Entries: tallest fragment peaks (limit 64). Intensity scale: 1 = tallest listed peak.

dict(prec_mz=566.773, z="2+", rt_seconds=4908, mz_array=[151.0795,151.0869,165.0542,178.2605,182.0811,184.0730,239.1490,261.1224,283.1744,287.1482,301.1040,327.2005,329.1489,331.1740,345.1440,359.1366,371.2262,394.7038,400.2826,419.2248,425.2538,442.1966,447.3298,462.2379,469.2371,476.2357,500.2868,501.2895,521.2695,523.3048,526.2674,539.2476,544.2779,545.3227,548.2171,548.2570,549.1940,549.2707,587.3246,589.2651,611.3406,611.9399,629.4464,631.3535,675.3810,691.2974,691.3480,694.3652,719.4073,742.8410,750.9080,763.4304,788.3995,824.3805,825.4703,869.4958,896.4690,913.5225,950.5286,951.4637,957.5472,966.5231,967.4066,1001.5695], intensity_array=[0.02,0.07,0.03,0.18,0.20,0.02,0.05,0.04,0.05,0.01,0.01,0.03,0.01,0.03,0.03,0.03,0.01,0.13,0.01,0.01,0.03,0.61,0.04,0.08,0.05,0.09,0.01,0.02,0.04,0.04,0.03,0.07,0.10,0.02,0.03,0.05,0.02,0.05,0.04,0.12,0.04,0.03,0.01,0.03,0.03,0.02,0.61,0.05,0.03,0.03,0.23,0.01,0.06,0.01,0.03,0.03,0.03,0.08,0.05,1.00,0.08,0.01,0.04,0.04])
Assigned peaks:
| m/z | ion |
|---|---|
| 951.46 | b8 |
| 691.35 | b6 |
| 442.20 | y3 |
| 182.08 | y1 |
| 589.27 | y4 |
| 544.28 | b5 |
| 788.40 | b7 |
| 261.12 | internal PY |
| 526.27 | b5-H2O |
| 345.14 | y2 |
Peptide: M[Oxidation]PLSVFPYY
Reliability: very strong
Mods: oxidation on M1; Elemental formula: C56H77N9O14S; Explained intensity: 55%; Bond coverage: 4 of 8; Protein: Protein mono-ADP-ribosyltransferase PARP14 (PARP14, Q460N5); Residues: 293-301

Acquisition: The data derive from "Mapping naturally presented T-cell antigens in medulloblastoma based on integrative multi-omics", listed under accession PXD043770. Organism: Homo sapiens. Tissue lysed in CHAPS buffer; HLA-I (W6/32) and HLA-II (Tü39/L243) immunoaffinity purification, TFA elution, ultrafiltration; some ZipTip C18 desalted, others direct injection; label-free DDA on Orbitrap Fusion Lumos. Sample details: material: brain tumor tissue; clinical group: medulloblastoma; extract: HLA class I immunoprecipitation (W6/32). Protease treatment was omitted before the peptides were measured. Mass spectrometer: Orbitrap Fusion Lumos. Fragmentation method: CID.